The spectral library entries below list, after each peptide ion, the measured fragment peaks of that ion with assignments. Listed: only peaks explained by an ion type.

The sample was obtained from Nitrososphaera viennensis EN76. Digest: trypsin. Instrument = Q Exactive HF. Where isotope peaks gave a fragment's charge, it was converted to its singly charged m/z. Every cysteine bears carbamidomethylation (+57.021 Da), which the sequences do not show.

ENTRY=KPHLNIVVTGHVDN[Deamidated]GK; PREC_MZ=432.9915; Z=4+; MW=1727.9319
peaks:
- 129.102; 457 (y1-H2O)
- 130.086; 249 (y1-NH3)
- 147.113; 418 (y1)
- 204.134; 446 (y2)
- 287.160; 217 (b5-NH3²⁺)
- 295.674; 185 (b5²⁺)
- 319.161; 220 (y3)
- 364.172; 129 (y7²⁺)
- 462.245; 118 (internal-PHLN)
- 533.255; 215 (y5)
- 573.313; 352 (b5-NH3)
- 575.329; 155 (internal-PHLNI)
- 590.340; 332 (b5)
- 670.315; 246 (y6)
- 686.398; 253 (b6-NH3)
- 703.424; 375 (b6)
- 727.332; 226 (y7)
- 828.383; 999 (y8)
- 927.450; 567 (y9)
Estimated confidence: 99%

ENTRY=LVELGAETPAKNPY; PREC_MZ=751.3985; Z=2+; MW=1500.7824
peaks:
- 185.165; 589 (a2)
- 213.160; 557 (b2)
- 279.134; 999 (y2)
- 297.192; 399 (internal-PAK)
- 342.202; 530 (b3)
- 371.192; 64 (internal-ELGA)
- 393.177; 102 (y3)
- 398.239; 83 (internal-TPAK)
- 411.234; 231 (internal-PAKN)
- 521.271; 85 (y4)
- 689.361; 427 (y6)
- 790.403; 155 (y7)
- 813.431; 85 (b8)
- 1030.489; 60 (y10-NH3)
- 1047.508; 198 (y10)
- 1160.593; 91 (y11)
- 1205.645; 61 (b12-H2O)
- 1223.666; 125 (b12)
Estimated confidence: 99%